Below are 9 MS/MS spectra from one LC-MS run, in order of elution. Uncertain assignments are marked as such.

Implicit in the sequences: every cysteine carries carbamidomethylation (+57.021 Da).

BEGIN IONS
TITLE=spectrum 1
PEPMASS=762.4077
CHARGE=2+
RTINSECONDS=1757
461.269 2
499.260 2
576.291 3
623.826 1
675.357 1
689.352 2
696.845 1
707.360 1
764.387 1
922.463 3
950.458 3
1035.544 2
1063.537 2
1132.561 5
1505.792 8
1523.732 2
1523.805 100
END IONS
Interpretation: IRNDHAGWLSINK - 0.90
Observed mass: 1522.801 Da
Fragment assignments:
prec 1523.805
b10-H2O 1132.561
b8 950.458
a8 922.463
b9 1063.537
b4 499.260
a9 1035.544
b12++ 689.352
y4 461.269
b6 707.360

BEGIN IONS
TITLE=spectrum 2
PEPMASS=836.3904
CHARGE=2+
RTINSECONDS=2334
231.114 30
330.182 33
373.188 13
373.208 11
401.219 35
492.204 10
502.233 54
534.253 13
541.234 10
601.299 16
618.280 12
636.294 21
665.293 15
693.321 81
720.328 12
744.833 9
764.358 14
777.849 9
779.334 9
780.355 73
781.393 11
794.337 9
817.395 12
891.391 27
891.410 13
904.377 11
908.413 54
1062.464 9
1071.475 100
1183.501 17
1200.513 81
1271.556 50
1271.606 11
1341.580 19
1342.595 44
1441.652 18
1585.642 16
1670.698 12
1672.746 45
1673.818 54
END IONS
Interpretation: VMVAAEYQSGTGAEMK - 0.99
Observed mass: 1670.766 Da
Fragment assignments:
y10 1071.475
y11 1200.513
y7 693.321
y8 780.355
y9 908.413
y12 1271.556
y13 1342.595
b4 401.219
b3 330.182
b2 231.114
y9-NH3 891.391
y6 636.294
y14 1441.652
y11-NH3 1183.501
b6 601.299
b7 764.358
int(MVAA) 373.188
y6-H2O 618.280
int(AEYQ) 492.204
y15-H2O++ 777.849

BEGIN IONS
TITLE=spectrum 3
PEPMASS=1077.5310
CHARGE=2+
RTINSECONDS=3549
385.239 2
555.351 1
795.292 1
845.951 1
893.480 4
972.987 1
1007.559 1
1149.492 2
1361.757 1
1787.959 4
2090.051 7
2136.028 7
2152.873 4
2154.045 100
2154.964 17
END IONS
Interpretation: SDM(ox)NSEIQNILPHAEAIQK - 0.60
Observed mass: 2153.047 Da
Fragment assignments:
prec 2154.045
y8 893.480
y16-NH3 1787.959
y15++ 845.951
y12 1361.757

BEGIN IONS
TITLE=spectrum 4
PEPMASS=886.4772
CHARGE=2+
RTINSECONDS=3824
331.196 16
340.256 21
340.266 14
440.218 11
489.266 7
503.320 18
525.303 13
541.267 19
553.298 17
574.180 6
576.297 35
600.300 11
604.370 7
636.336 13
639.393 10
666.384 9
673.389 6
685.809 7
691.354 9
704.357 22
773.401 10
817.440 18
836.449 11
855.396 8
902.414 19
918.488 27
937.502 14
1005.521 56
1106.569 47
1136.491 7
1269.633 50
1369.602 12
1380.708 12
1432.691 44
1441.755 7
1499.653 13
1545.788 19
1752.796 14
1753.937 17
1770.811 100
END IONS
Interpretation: LLIYYTSTLQSGTPSK - 0.99
Observed mass: 1770.940 Da
Fragment assignments:
y10 1005.521
y12 1269.633
y11 1106.569
y13 1432.691
y6 576.297
y9 918.488
y7 704.357
b3 340.256
y14 1545.788
int(IYYT) 541.267
y8 817.440
b4 503.320
int(LIYY) 553.298
y3 331.196
b8-H2O 937.502
int(IYY) 440.218
b7-H2O 836.449
y14++ 773.401
b5 666.384
b13 1441.755
y5 489.266

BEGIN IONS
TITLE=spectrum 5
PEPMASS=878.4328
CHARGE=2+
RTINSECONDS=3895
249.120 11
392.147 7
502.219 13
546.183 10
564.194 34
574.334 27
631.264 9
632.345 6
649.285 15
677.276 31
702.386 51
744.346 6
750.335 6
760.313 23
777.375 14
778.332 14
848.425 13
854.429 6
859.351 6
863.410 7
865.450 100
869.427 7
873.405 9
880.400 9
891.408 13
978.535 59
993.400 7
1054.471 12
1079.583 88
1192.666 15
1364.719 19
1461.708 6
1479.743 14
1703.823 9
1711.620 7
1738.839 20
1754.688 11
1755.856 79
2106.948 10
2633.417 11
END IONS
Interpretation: FEDGDLTLYQTNAIR - 0.99
Observed mass: 1754.851 Da
Fragment assignments:
y7 865.450
y9 1079.583
prec 1755.856
y8 978.535
y6 702.386
b5 564.194
b6 677.276
y5 574.334
b7-H2O 760.313
y12 1364.719
a6 649.285
y10 1192.666
y13 1479.743
b8 891.408
y7-NH3 848.425
b9 1054.471
a2 249.120
b5-H2O 546.183
b8-H2O 873.405
b3 392.147
a8 863.410
prec-H2O++ 869.427

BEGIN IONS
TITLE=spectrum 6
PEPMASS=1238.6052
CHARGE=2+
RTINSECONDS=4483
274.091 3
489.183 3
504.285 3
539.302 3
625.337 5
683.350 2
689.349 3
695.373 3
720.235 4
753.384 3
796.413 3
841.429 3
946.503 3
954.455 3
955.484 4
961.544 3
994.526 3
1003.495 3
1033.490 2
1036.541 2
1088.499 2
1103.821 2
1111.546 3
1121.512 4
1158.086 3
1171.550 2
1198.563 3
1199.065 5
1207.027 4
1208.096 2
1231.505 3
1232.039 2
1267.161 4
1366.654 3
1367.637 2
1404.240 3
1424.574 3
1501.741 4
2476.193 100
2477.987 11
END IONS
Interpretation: LSM(ox)IEVATDGSVFGVNSAGSVYTR - 0.90
Observed mass: 2475.196 Da
Fragment assignments:
prec 2476.193
y5 625.337
b6 689.349
y7 753.384
b13 1366.654
y9 954.455
b10 1033.490

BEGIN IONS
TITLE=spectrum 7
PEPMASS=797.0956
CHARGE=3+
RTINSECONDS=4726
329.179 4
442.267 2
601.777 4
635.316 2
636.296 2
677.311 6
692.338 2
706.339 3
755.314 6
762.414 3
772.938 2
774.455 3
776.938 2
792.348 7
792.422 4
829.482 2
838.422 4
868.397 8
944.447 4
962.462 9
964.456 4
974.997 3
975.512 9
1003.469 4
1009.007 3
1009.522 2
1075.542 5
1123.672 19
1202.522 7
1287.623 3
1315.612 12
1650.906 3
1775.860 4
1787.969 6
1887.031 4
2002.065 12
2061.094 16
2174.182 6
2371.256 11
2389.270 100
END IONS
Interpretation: NTLICHVSGFHPPDISIQLLK - 0.90
Observed mass: 2388.265 Da
Fragment assignments:
prec 2389.270
y10 1123.672
y18 2061.094
y19 2174.182
y16 1787.969
b9-H2O 964.456
b3 329.179
b16 1775.860
b7 838.422
b18++ 1009.007
y15 1650.906
b4 442.267

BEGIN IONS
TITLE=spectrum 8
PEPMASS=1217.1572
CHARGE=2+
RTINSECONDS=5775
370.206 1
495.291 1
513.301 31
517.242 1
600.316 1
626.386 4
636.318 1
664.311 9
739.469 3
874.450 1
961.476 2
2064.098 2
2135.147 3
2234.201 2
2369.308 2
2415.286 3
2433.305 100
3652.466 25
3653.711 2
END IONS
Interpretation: AQVAM(ox)FPLSGESSLFILLPPTAK - 0.90
Observed mass: 2432.300 Da
Fragment assignments:
prec 2433.305
y5 513.301
b6 664.311
y6 626.386
y20 2135.147
y7 739.469
y21 2234.201
b9 961.476
y19 2064.098
y5-H2O 495.291
b8 874.450
b5 517.242
b6-CH4SO 600.316
a6 636.318
b4 370.206

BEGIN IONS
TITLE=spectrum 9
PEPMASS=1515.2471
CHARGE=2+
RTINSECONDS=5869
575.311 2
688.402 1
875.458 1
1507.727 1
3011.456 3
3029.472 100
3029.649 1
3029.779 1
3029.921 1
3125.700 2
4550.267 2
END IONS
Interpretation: IGLSELFDSTNLCGLYSDNELLLTDAR - 0.60
Observed mass: 3028.480 Da
Fragment assignments:
prec 3029.472
y5 575.311
y6 688.402
b8 875.458
b14 1507.727

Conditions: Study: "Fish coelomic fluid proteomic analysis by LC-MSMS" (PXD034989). Proteins were cut into peptides with trypsin. The mass spectrometer used for acquisition was timsTOF Pro.